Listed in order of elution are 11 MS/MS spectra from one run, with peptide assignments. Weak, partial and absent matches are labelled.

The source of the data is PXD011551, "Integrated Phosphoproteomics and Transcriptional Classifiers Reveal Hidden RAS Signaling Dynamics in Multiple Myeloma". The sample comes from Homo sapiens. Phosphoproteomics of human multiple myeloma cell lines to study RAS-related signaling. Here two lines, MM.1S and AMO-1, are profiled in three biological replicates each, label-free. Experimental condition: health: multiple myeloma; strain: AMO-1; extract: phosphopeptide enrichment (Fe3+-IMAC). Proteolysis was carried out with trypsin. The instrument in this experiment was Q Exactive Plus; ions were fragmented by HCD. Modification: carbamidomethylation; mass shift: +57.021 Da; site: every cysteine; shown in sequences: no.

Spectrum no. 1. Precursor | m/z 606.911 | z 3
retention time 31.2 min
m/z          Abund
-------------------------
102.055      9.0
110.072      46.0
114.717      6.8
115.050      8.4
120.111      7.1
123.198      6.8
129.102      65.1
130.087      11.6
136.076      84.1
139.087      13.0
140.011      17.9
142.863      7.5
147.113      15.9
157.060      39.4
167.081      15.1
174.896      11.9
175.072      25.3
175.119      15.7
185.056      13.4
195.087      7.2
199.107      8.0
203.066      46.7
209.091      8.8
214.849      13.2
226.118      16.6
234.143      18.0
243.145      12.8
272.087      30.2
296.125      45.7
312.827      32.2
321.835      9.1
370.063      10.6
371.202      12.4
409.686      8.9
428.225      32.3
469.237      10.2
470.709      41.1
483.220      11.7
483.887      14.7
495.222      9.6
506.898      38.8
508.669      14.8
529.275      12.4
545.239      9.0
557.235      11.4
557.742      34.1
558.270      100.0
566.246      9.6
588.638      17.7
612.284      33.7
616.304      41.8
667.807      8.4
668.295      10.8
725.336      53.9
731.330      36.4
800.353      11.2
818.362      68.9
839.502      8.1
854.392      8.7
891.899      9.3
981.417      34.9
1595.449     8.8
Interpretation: SDS[+79.9663]PENKYSDSTGHSK (confidence 0.95)
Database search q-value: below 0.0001
Peak labels: y1 (147.113) | y2 (234.143) | y3 (371.202) | y4 (428.225) | y5 (529.275) | y6 (616.304) | y7 (731.330) | y8 (818.362) | y8^2 (409.686) | y9 (981.417) | y11^2 (612.284) | y13^2 (725.336) | y13^3 (483.887) | b2 (203.066) | b3 (370.063) | y1-H2O (129.102) | y1-NH3 (130.087) | y8-H2O (800.353) | y12-H2O^2 (667.807) | y12-NH3^2 (668.295) | b2-H2O (185.056) | b3-H3PO4 (272.087) | a2 (175.072) | internal GH (195.087) | internal NK (243.145) | internal PENK (469.237) | imm E (102.055) | imm H (110.072) | imm Y (136.076)

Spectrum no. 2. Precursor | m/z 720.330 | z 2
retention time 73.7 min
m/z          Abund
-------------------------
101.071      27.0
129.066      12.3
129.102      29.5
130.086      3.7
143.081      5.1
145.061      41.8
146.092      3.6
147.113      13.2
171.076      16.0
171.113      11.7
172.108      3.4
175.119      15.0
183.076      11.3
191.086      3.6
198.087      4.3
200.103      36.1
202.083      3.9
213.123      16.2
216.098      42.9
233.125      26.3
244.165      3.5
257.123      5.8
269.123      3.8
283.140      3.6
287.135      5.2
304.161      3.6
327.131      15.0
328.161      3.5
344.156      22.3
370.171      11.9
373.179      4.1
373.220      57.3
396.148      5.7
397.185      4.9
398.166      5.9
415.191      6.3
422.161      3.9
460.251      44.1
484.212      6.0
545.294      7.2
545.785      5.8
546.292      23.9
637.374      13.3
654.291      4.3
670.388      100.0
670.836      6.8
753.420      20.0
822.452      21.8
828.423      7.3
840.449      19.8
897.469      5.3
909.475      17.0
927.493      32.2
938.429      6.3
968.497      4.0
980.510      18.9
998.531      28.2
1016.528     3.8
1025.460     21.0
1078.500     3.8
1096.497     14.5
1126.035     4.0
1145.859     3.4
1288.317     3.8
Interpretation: SGAQASST[+79.9663]PLSPTR (confidence 0.95)
Peak labels: y1 (175.119) | y3 (373.220) | y4 (460.251) | y6 (670.388) | y8 (938.429) | y9 (1025.460) | y10 (1096.497) | b2 (145.061) | b3 (216.098) | b4 (344.156) | b5 (415.191) | y7-H3PO4 (753.420) | y8-H3PO4 (840.449) | y9-H3PO4 (927.493) | y10-H3PO4 (998.531) | y10-H2O (1078.500) | b3-H2O (198.087) | b4-NH3 (327.131) | b5-H2O (397.185) | b5-NH3 (398.166) | b6-H2O (484.212) | internal GA (129.066) | internal AQ-CO (172.108) | internal AQ (200.103) | internal GAQ (257.123) | internal QAS-H2O (269.123) | internal QAS (287.135) | internal GAQA (328.161) | imm Q (101.071)

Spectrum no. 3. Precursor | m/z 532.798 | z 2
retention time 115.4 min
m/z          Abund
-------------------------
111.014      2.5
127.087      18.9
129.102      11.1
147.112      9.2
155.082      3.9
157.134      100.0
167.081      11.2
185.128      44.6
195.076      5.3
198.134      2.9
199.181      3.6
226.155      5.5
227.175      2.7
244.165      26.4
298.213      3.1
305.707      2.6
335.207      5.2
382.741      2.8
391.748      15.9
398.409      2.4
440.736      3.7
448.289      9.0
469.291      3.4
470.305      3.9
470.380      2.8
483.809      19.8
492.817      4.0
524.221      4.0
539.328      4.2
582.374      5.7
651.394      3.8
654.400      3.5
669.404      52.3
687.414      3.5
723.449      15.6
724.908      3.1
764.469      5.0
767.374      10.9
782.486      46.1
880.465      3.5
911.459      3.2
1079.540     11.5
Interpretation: ALLSLRS[+79.9663]PK (confidence 0.99)
Peak labels: y1 (147.112) | y2 (244.165) | y6 (767.374) | y7 (880.465) | y7^2 (440.736) | b2 (185.128) | b3 (298.213) | y1-H2O (129.102) | y2-H2O (226.155) | y4-H3PO4 (469.291) | y5-H3PO4 (582.374) | y6-H3PO4 (669.404) | y6-H3PO4^2 (335.207) | y7-H3PO4 (782.486) | y7-H3PO4^2 (391.748) | y8-H3PO4^2 (448.289) | b7-H3PO4 (723.449) | a2 (157.134) | parent-H3PO4^2 (483.809) | internal LL-CO (199.181) | internal LL (227.175) | internal LSLR (470.305) | internal SLRS[+79.9663] (524.221)

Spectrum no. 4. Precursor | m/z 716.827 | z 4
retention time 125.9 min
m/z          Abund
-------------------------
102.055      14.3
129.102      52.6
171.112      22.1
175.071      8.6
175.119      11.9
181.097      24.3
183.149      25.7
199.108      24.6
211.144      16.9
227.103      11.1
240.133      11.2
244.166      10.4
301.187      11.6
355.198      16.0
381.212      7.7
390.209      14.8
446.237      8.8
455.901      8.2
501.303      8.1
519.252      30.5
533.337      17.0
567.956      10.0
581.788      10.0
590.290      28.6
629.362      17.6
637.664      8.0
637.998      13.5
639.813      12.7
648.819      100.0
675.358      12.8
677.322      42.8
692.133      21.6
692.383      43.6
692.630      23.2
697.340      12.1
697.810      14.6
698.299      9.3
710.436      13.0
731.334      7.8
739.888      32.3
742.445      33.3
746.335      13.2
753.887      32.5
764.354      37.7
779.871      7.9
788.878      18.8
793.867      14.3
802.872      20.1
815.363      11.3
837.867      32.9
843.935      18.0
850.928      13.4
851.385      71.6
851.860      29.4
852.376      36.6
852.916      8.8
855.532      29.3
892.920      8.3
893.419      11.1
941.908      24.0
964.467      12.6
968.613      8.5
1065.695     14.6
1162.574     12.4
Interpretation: LREQGTES[+79.9663]RSST[+79.9663]PLPTISSSAENTR (confidence 0.15) / LREQGTESRSS[+79.9663]T[+79.9663]PLPTISSSAENTR (confidence 0.10) / LREQGTESRS[+79.9663]ST[+79.9663]PLPTISSSAENTR (confidence 0.10) / LREQGT[+79.9663]ESRSST[+79.9663]PLPTISSSAENTR (confidence 0.10)
Peak labels (top candidate): y1 (175.119) | y3 (390.209) | y4 (519.252) | y5 (590.290) | y6 (677.322) | y7 (764.354) | y8 (851.385) | y9 (964.467) | y11 (1162.574) | y11^2 (581.788) | b14^2 (851.860) | b12-H3PO4^2 (697.810) | b14-H3PO4^2 (802.872) | b16-H2O^2 (941.908) | imm E (102.055)

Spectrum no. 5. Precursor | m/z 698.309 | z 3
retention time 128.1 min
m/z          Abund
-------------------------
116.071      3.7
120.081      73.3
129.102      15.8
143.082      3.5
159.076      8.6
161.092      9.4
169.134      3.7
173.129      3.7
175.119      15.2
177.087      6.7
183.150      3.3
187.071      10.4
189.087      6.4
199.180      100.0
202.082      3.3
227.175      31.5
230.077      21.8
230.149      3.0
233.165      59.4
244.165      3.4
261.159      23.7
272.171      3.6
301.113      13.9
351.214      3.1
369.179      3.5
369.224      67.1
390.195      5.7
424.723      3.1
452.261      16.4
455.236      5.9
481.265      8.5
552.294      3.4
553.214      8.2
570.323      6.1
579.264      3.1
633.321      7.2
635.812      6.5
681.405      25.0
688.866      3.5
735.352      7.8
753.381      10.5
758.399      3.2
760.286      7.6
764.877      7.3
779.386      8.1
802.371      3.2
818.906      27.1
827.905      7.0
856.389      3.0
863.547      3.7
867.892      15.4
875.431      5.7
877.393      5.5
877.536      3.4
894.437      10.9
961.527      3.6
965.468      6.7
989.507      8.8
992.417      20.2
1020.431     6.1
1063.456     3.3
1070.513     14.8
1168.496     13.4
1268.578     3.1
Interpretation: FLMECRNS[+79.9663]PVTKT[+79.9663]PPR (confidence 0.98)
Peak labels: y1 (175.119) | y2 (272.171) | y3 (369.224) | y6 (779.386) | y6^2 (390.195) | b2 (261.159) | y3-H2O (351.214) | y4-H3PO4 (452.261) | y6-H3PO4 (681.405) | y13-H3PO4^2 (802.371) | y14-H3PO4^2 (867.892) | b8-H3PO4 (1020.431) | a2 (233.165) | internal TK (230.149) | imm F (120.081)

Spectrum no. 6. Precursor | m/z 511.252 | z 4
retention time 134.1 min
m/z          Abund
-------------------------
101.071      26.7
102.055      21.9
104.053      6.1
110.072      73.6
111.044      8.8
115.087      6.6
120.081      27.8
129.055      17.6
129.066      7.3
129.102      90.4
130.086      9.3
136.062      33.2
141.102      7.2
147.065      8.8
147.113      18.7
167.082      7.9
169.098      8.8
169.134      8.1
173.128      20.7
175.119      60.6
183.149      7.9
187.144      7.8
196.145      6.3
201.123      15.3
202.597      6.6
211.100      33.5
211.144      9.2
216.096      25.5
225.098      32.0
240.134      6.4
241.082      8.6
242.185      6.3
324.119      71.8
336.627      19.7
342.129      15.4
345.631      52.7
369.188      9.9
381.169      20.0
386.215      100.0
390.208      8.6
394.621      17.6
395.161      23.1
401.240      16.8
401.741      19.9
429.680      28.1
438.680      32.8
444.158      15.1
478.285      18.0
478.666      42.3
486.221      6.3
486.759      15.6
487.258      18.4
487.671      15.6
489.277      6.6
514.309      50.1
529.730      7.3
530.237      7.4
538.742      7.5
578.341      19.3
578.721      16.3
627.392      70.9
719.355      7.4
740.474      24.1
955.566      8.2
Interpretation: HSSHGS[+79.9663]DVSLSQILKPNR (confidence 0.50) / HSS[+79.9663]HGSDVSLSQILKPNR (confidence 0.45)
Peak labels (top candidate): y1 (175.119) | y3 (386.215) | y4 (514.309) | y5 (627.392) | y6 (740.474) | y8 (955.566) | y8^2 (478.285) | y10^2 (578.341) | b2 (225.098) | b7^2 (394.621) | b8^2 (444.158) | b9^2 (487.671) | y3-NH3 (369.188) | b4-H2O^2 (216.096) | b7-H3PO4^2 (345.631) | b8-H3PO4^2 (395.161) | b9-H3PO4^2 (438.680) | b9-H2O^2 (478.666) | b11-H3PO4^2 (538.742) | b11-H2O^2 (578.721) | parent-H3PO4^4 (486.759) | internal SL-CO (173.128) | internal SL (201.123) | internal LK (242.185) | imm Q (101.071) | imm H (110.072)

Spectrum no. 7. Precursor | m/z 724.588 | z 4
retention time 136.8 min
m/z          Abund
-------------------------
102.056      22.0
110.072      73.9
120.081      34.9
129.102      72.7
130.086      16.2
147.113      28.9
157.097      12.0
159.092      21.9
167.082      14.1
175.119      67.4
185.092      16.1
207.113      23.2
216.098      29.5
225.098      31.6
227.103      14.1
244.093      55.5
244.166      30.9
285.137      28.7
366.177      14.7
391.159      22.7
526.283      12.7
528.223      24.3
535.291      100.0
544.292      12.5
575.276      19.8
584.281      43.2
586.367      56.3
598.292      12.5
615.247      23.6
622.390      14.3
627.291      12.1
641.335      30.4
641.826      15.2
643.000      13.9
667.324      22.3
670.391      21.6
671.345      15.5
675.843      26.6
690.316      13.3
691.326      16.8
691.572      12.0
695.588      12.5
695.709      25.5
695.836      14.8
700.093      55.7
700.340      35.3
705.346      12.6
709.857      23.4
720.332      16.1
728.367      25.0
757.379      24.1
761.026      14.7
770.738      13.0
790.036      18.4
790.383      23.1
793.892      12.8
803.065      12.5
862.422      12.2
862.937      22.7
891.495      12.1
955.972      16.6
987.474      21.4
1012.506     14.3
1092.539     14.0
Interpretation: NEFHSPIGLTRPS[+79.9663]PDERES[+79.9663]PSVKR (confidence 0.70) / NEFHS[+79.9663]PIGLTRPSPDERES[+79.9663]PSVKR (confidence 0.15) / NEFHSPIGLT[+79.9663]RPSPDERES[+79.9663]PSVKR (confidence 0.05)
Peak labels (top candidate): y1 (175.119) | y5 (586.367) | y9^2 (584.281) | y11^2 (690.316) | y19^3 (761.026) | y20^3 (790.036) | b2 (244.093) | b3 (391.159) | b4 (528.223) | b5 (615.247) | y9-H3PO4^2 (535.291) | y9-H2O^2 (575.276) | y11-H3PO4^2 (641.335) | b13-H3PO4^2 (709.857) | a2 (216.098) | parent-H3PO4^4 (700.093) | parent-NH3^4 (720.332) | internal SP-CO (157.097) | internal SP-H2O (167.082) | internal SP (185.092) | internal HS (225.098) | internal FH (285.137) | imm E (102.056) | imm H (110.072) | imm F (120.081) | parent-H3PO4^4 M+1 (700.340)

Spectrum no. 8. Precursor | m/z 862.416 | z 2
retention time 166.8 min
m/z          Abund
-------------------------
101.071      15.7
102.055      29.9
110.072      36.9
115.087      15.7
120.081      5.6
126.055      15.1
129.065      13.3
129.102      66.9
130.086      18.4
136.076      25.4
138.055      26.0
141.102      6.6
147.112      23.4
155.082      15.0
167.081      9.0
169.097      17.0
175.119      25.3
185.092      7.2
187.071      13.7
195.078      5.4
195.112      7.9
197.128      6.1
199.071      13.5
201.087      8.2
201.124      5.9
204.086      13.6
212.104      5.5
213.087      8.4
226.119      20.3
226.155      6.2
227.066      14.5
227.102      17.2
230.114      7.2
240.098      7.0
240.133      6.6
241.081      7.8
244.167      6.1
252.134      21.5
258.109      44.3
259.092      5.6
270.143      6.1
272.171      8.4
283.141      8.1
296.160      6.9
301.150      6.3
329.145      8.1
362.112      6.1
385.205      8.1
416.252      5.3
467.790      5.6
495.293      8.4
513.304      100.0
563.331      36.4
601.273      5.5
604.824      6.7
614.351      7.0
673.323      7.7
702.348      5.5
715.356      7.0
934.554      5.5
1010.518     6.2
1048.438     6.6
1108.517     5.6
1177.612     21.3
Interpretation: ADAASSLT[+79.9663]VDVTPPTAK (confidence 0.80) / ADAASS[+79.9663]LTVDVTPPTAK (confidence 0.10)
Peak labels (top candidate): y1 (147.112) | y4 (416.252) | y5 (513.304) | y6 (614.351) | y10 (1108.517) | b2 (187.071) | b3 (258.109) | b4 (329.145) | y1-H2O (129.102) | y1-NH3 (130.086) | y2-NH3 (201.124) | y5-H2O (495.293) | b3-H2O (240.098) | a3 (230.114) | a4 (301.150) | internal PTA-H2O (252.134) | internal PTA (270.143) | internal TPP (296.160)

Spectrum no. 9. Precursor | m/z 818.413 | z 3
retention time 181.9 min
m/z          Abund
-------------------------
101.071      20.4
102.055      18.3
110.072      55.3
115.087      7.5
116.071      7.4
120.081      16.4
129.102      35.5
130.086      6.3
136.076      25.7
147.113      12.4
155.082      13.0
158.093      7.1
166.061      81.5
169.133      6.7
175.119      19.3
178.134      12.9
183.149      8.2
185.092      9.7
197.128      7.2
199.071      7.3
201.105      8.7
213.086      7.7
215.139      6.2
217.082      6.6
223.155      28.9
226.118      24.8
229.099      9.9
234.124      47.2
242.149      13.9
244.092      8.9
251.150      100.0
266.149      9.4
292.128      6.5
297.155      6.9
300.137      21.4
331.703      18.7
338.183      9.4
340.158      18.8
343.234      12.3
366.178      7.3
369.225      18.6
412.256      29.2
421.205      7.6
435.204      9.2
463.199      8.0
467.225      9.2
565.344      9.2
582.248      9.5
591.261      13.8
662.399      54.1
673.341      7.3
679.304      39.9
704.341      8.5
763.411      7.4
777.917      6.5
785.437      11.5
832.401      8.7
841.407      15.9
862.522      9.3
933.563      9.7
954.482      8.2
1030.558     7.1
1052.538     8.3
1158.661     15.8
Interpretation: VERPPSPFS[+79.9663]M[+15.9949]APQASLPPVPPR (confidence 0.50) / VERPPS[+79.9663]PFSM[+15.9949]APQASLPPVPPR (confidence 0.40)
Peak labels (top candidate): y1 (175.119) | y3 (369.225) | y5 (565.344) | y6 (662.399) | y6^2 (331.703) | y8 (862.522) | y11 (1158.661) | b7 (763.411) | y1-NH3 (158.093) | imm Q (101.071) | imm E (102.055) | imm F (120.081)

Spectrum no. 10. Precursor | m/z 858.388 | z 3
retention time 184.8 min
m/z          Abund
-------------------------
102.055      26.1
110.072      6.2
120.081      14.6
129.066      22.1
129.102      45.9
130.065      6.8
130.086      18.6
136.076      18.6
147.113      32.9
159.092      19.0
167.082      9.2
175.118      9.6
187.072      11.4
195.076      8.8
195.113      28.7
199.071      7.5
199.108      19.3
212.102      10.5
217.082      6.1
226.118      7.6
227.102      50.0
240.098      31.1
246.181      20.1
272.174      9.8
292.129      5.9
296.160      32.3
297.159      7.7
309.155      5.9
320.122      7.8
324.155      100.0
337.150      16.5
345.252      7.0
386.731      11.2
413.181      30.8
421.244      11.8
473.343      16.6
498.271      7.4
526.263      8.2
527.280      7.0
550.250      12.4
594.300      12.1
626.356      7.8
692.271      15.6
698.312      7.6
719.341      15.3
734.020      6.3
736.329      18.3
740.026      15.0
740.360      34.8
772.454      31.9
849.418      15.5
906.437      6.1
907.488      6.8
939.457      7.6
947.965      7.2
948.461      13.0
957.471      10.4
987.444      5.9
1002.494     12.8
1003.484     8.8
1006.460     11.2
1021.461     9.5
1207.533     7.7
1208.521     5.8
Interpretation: [-17.0265]-QQPPEPEWIGDGESTS[+79.9663]PSDKVVK (confidence 0.90)
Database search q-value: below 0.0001
Peak labels: y1 (147.113) | y2 (246.181) | y3 (345.252) | y4 (473.343) | y7 (772.454) | y7^2 (386.731) | y8 (939.457) | b2 (240.098) | b3 (337.150) | y1-H2O (129.102) | y1-NH3 (130.086) | y8-H3PO4^2 (421.244) | b3-NH3 (320.122) | a2 (212.102) | a3 (309.155) | internal PPE (324.155) | internal PEW (413.181) | internal PEWI (526.263) | internal PSDKV (527.280) | internal PPEPE (550.250) | internal PEWIGD (698.312) | internal PPEPEW (736.329) | imm E (102.055) | imm W (159.092)

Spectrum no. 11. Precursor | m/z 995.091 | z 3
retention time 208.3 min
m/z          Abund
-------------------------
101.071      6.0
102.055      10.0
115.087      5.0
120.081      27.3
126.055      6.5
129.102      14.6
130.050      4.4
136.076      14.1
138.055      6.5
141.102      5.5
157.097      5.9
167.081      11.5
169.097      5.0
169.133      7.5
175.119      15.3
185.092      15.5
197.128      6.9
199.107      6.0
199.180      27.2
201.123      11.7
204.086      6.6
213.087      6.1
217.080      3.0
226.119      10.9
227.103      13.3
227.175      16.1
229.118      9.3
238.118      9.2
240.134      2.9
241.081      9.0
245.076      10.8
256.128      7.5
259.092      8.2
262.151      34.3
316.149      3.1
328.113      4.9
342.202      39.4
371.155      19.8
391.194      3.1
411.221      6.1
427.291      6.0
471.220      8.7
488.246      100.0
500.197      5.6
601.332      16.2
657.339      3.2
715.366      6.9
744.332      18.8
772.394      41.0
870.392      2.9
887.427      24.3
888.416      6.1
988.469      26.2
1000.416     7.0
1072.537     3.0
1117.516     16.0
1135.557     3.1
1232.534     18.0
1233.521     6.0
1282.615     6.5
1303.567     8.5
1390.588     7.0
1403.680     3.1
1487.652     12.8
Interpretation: LLDLSDS[+79.9663]TSVAS[+79.9663]FPSADETDGNLPESR (confidence 0.25) / LLDLSDSTS[+79.9663]VAS[+79.9663]FPSADETDGNLPESR (confidence 0.20) / LLDLSDS[+79.9663]TS[+79.9663]VASFPSADETDGNLPESR (confidence 0.15) / LLDLSDST[+79.9663]SVAS[+79.9663]FPSADETDGNLPESR (confidence 0.10)
Peak labels (top candidate): y1 (175.119) | y2 (262.151) | y3 (391.194) | y4 (488.246) | y5 (601.332) | y6 (715.366) | y7 (772.394) | y8 (887.427) | y9 (988.469) | y10 (1117.516) | y11 (1232.534) | y12 (1303.567) | y13 (1390.588) | y14 (1487.652) | y14^2 (744.332) | b2 (227.175) | b3 (342.202) | b6 (657.339) | y4-NH3 (471.220) | y8-NH3 (870.392) | a2 (199.180) | internal PS-CO (157.097) | internal PS-H2O (167.081) | internal PS (185.092) | internal PE-CO (199.107) | internal LS (201.123) | internal TD (217.080) | internal PE (227.103) | internal LD (229.118) | internal PSA-H2O (238.118) | internal DE (245.076) | internal PSA (256.128) | internal DLS (316.149) | internal PSAD (371.155) | internal PSADE (500.197) | imm E (102.055) | imm F (120.081)